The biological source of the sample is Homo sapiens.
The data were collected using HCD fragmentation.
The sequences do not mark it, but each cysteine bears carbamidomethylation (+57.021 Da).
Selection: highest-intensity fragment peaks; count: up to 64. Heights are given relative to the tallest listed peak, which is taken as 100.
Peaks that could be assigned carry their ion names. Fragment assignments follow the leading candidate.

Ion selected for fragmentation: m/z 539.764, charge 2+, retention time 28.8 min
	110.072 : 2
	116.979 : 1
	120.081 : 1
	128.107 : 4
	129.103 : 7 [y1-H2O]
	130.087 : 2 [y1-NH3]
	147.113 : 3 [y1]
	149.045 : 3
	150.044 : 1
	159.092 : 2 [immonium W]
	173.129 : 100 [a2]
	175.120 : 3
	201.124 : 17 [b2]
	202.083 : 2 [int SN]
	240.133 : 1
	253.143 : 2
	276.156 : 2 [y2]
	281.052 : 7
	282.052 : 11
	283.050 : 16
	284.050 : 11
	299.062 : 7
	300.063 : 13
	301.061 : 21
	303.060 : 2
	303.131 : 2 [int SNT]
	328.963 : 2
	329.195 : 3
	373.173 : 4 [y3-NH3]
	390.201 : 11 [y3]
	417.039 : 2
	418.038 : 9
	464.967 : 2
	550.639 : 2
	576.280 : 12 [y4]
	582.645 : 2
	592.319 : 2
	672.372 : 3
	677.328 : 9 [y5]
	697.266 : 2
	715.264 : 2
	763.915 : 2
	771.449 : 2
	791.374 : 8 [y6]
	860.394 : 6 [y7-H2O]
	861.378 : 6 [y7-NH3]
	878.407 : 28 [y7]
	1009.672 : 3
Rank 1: SLSNTWNEK
Confidence in the match: 0.99
Not ruled out: none in contention
Elemental formula: C46H71N13O17 | Calculated mass: 1077.5091 Da | Share of listed intensity explained: 61% | Cleavages seen: 7 of 8 | Protein: Protein lin-9 homolog (LIN9, Q5TKA1) | Position in protein: 24-32 | Species: Homo sapiens | Measured neutral mass: 1077.513 Da